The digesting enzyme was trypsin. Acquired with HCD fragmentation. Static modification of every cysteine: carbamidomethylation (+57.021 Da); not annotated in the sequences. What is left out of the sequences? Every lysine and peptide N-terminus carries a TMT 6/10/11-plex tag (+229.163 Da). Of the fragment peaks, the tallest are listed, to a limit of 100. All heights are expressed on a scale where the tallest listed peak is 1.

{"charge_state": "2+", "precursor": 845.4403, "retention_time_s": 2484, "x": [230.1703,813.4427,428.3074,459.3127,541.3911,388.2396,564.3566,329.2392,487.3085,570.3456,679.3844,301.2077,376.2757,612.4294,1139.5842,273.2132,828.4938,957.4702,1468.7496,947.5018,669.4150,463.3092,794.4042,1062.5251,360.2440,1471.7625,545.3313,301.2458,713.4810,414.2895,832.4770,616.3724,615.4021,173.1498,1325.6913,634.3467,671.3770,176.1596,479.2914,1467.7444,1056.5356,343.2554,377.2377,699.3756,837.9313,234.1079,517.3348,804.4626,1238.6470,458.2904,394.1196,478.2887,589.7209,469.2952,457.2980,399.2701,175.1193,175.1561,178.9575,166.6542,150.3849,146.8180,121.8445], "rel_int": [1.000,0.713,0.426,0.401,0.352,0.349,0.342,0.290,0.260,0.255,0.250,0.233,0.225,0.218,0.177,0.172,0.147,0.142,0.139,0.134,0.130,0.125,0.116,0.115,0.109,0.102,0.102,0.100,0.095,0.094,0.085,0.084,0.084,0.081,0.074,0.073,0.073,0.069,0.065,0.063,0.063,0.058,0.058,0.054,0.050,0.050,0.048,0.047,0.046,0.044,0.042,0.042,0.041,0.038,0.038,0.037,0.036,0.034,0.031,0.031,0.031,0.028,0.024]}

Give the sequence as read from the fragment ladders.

In neutral form, the 2+ precursor at m/z 845.4403 has a mass of 1688.866 Da.

y ions: C-terminus first, starting mass water plus a proton (19.018):
y1 376.2757: +357.2579 = K(+229.16)
y2 463.3092: +87.0335 = S
y3 564.3566: +101.0474 = T
y4 679.3844: +115.0278 = D
y5 794.4042: +115.0198 = D
y6 957.4702: +163.0660 = Y
y7 1056.5356: +99.0654 = V
The whole peptide (MH+) lies 633.34 above the last y ion, matching an unread stretch

b ions, from the N-terminus, starting at a proton (1.007):
b1 301.2077: +300.2004 = A with the terminal +229.16
b2 388.2396: +87.0319 = S
b3 487.3085: +99.0689 = V
b4 634.3467: +147.0382 = M(+15.99)

The spectrum is assigned to ASVM(+15.99)VYDDTSK, calculated mass 1688.870 Da.

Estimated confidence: very high
Marked peaks:
mz,ion
230.1703,tag ion
813.4427,precursor-CH4SO++
459.3127,a3
388.2396,b2
564.3566,y3
487.3085,b3
570.3456,b4-CH4SO
679.3844,y4
301.2077,b1
376.2757,y1
1139.5842,y8-CH4SO
273.2132,a1
957.4702,y6
947.5018,b7-CH4SO
669.4150,b5-CH4SO
463.3092,y2
794.4042,y5
1062.5251,b8-CH4SO
360.2440,a2
832.4770,b6-CH4SO
634.3467,b4
1056.5356,y7
1238.6470,y9-CH4SO
469.2952,b3-H2O